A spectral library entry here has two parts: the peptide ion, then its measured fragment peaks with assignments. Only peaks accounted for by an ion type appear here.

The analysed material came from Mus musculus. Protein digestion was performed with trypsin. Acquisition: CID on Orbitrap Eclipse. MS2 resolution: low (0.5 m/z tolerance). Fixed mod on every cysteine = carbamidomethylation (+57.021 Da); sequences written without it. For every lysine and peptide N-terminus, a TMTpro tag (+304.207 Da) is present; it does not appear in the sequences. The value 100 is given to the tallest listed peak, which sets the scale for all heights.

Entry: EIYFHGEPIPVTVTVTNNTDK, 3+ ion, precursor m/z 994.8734
451.43 23 y1
591.26 25 b7²⁺
639.48 26 b8²⁺
667.40 20 y3
696.15 100 b9²⁺
781.53 27 y4
794.35 34 b11²⁺
797.17 34 y12²⁺
857.51 31 b4
884.98 30 b13-H2O²⁺
894.07 54 b13²⁺
895.59 38 y5
944.82 42 b14²⁺
979.44 22 y6-NH3
1035.81 35 b16-H2O²⁺
1044.94 24 b16²⁺
1095.49 20 y7
1101.73 30 b17²⁺
1180.56 57 b7
1181.63 26 b7 M+1
1196.59 48 y8
1197.64 27 y8 M+1
1267.06 56 b20²⁺
1390.64 31 b9
1592.87 25 y12
Assignment confidence: high, 99%

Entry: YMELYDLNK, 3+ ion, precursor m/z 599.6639
339.78 8 y3²⁺
388.36 24 y4-H2O²⁺
397.21 5 y4²⁺
421.35 17 b4²⁺
451.37 41 y1
468.43 5 b1
502.86 39 b5²⁺
548.36 22 y2-NH3
560.35 32 b6²⁺
565.49 100 y2
616.79 46 b7²⁺
661.54 6 y3-NH3
673.78 7 b8²⁺
678.58 10 y3
728.46 28 b3
776.44 7 y4-NH3
793.37 7 y4
841.40 65 b4
842.43 6 b4 M+1
1004.51 17 b5
1119.49 41 b6
1120.48 7 b6 M+1
Assignment confidence: high, 99%